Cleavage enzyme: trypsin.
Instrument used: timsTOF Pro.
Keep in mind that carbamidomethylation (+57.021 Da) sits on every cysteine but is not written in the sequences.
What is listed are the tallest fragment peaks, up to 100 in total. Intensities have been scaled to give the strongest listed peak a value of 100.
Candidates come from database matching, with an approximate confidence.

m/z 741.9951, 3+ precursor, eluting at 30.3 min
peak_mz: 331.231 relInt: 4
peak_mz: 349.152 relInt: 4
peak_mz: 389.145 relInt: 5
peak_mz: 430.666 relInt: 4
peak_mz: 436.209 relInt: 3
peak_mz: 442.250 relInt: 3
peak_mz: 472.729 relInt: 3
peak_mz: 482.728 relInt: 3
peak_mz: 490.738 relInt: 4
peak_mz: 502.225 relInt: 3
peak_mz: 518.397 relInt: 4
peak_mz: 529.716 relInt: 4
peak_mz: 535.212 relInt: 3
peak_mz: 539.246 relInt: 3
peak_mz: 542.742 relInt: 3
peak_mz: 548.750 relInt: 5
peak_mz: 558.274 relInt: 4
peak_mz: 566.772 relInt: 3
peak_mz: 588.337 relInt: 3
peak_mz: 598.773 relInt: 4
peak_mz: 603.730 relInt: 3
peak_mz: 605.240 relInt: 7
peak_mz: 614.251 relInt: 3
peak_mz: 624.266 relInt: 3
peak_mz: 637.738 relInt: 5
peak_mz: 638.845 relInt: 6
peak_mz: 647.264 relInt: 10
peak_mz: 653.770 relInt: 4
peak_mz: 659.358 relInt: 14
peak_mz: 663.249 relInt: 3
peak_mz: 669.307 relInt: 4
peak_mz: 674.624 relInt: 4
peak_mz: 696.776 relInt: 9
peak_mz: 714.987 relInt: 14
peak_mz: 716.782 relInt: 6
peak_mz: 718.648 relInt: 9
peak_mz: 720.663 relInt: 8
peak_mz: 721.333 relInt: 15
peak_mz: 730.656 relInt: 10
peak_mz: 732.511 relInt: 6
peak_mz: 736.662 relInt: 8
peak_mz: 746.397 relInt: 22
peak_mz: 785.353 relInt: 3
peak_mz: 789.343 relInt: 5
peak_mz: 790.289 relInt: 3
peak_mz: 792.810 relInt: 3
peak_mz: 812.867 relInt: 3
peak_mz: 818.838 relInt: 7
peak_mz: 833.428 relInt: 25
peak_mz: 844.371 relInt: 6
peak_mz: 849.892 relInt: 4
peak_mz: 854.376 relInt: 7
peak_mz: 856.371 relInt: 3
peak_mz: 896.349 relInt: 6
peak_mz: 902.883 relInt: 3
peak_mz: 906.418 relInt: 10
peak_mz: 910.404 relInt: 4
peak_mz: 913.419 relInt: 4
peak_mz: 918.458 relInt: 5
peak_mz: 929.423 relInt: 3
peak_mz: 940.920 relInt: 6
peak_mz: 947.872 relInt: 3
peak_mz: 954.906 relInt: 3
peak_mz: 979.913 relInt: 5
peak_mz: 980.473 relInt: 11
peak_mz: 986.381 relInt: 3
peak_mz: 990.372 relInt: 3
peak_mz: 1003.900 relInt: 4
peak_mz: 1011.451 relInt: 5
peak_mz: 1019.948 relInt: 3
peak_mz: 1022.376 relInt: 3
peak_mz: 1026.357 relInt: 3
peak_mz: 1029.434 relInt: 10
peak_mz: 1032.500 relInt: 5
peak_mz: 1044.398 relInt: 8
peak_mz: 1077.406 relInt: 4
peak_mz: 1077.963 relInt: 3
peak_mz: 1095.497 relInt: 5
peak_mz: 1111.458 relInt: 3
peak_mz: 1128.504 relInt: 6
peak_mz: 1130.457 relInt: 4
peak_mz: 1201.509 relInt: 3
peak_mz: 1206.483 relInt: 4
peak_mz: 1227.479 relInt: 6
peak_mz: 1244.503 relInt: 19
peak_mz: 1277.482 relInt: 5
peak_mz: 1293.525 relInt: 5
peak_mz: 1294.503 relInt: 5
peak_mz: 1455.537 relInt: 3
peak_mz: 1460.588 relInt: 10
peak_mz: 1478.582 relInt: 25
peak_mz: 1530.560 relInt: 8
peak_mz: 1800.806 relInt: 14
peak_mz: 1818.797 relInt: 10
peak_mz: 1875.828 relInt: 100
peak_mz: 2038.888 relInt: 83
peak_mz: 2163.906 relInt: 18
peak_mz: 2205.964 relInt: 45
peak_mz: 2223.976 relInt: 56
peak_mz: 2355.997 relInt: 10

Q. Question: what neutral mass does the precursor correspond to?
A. 2222.963 Da, where the mass equals 3 times (m/z − 1.00728).

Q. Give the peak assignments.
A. 331.231 (y3), 588.337 (y5), 659.358 (y6), 746.397 (y7), 833.428 (y8), 980.473 (y9), 490.738 (y9(2+)), 1095.497 (y10), 598.773 (y11(2+)), 1818.797 (y16), 1875.828 (y17), 2038.888 (y18), 1019.948 (y18(2+)), 349.152 (b3), 785.353 (b7), 913.419 (b8), 1244.503 (b11), 1478.582 (b13), 818.838 (b15(2+)), 1003.900 (b18(2+)), 539.246 (y10-18(2+)), 566.772 (y11-64(2+)), 844.371 (y15-18(2+)), 1800.806 (y16-18), 929.423 (y17-18(2+)), 1011.451 (y18-17(2+)), 389.145 (b4-17), 502.225 (b5-17), 1111.458 (b10-18), 1227.479 (b11-17), 614.251 (b11-17(2+)), 1460.588 (b13-18), 720.663 (precursor-64(3+)), 2223.976 (precursor)

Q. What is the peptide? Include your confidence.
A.
* ANYGLEHQDTDM(ox)SSAQEIAK	99%

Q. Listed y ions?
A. y3, y5, y6, y7, y8, y9, y10, y11, y16, y17 and y18.